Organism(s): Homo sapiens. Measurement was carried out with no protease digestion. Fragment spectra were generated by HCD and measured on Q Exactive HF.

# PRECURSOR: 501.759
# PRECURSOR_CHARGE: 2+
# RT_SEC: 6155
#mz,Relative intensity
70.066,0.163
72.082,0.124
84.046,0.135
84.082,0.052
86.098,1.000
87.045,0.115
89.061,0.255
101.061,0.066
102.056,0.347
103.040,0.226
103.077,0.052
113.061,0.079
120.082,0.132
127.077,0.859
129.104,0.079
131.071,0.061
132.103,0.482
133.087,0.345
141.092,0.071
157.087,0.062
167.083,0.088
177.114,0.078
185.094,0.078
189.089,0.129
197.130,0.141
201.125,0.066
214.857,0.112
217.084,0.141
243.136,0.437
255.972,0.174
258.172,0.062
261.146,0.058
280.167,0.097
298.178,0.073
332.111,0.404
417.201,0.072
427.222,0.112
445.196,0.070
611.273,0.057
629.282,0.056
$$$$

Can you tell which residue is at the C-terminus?
L/I = leucine or isoleucine.

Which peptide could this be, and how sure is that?
SEDLPSLEL
Match probability: 99%
Other contenders: none found

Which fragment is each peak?
70.066 -> immonium P; 84.046 -> immonium E-H2O; 86.098 -> immonium L/I; 102.056 -> immonium E; 132.103 -> y1+; 167.083 -> PS-H2O internal; 185.094 -> PS internal; 189.089 -> a2+; 201.125 -> SL internal; 217.084 -> b2+; 243.136 -> y2-H2O+; 261.146 -> y2+; 280.167 -> LPS-H2O internal; 298.178 -> LPS internal; 332.111 -> b3+; 417.201 -> a4+; 427.222 -> PSLE internal; 445.196 -> b4+; 611.273 -> b6-H2O+; 629.282 -> b6+

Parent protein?
Intraflagellar transport protein 140 homolog (IFT140, Q96RY7), residues 939 to 947.